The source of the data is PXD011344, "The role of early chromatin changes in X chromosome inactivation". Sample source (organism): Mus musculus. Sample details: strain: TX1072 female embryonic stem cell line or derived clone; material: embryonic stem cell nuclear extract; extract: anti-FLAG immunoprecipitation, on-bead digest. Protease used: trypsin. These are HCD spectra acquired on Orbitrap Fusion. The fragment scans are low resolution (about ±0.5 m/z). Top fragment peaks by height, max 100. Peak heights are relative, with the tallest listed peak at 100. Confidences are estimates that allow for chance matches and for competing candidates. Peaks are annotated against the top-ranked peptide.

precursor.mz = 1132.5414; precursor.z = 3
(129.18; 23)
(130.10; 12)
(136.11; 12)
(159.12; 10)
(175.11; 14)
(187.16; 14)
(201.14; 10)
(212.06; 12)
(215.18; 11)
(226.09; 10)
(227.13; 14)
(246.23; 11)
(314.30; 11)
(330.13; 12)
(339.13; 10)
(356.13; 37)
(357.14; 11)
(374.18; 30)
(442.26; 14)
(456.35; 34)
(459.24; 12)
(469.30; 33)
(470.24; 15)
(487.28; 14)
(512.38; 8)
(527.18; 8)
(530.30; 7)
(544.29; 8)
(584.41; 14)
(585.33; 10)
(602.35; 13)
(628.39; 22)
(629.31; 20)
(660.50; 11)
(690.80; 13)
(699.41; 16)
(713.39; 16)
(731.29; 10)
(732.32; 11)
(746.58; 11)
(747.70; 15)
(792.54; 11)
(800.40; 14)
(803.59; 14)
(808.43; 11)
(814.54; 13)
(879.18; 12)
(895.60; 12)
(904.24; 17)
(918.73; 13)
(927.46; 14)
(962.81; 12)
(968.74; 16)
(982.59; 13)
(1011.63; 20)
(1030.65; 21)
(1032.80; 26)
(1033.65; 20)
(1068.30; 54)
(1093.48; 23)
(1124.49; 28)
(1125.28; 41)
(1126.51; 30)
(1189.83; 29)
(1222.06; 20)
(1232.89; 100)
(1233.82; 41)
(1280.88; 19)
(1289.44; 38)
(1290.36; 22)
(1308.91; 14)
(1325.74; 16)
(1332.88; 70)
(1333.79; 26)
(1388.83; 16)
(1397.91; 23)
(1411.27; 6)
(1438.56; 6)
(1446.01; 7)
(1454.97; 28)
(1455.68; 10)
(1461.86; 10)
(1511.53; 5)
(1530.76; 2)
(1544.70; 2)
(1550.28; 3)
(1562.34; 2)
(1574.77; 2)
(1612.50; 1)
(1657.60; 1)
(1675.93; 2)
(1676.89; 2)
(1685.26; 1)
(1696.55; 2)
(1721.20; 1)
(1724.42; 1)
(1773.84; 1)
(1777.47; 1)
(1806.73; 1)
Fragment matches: 246.23 = y2, 456.35 = y4, 699.41 = y6, 814.54 = y7, 1461.86 = y13, 1574.77 = y14, 1675.93 = y15, 904.24 = y16²⁺, 1032.80 = y18²⁺, 1068.30 = y19²⁺, 1124.49 = y20²⁺, 1232.89 = y22²⁺, 1289.44 = y23²⁺, 1454.97 = y26²⁺, 1511.53 = y27²⁺, 374.18 = b4, 487.28 = b5, 602.35 = b6, 731.29 = b7, 129.18 = y1-H2O, 1011.63 = y9-H2O, 356.13 = b4-H2O, 469.30 = b5-H2O, 713.39 = b7-H2O, 800.40 = b8-H2O, 459.24 = a5, 1332.88 = y24²⁺ or y12, 357.14 = b4-H2O+i, 1676.89 = y15+i
Sequence: GSQTIDESLSELAEQMTIEESSSKDNEPIVK selected as M+1
Confidence in the match: leaning
Runners-up: GSQTIDESLSELAEQ[Deamidated]MTIEESSSKDNEPIVK (doubtful)
Taxon: Mus musculus
Observed mass: 3394.602 Da (M+1 peak)